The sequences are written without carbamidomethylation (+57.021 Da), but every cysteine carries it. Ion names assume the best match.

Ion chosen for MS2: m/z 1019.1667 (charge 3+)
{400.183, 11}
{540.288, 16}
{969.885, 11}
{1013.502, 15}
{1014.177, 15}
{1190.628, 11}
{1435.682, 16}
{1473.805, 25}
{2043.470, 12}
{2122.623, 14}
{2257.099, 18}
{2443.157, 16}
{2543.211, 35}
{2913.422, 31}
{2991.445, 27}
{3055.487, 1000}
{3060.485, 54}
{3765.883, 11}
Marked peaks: 400.183 [b(4)+] | 1013.502 [prec-NH3+++] | 1435.682 [b(14)+] | 2257.099 [y(21)+] | 2543.211 [y(24)+] | 2913.422 [y(28)+] | 3055.487 [prec+]
Proposed sequence: [Carbamyl]-VADALTNAVAHVDDM[Oxidation]PNALSALSDLHAHK (long shot)
Observed mass: 3054.478 Da

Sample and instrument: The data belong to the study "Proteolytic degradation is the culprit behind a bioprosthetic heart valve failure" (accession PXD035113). The sample material stems from Homo sapiens. Enzymatic digestion was performed using trypsin. Mass spectrometer: maXis.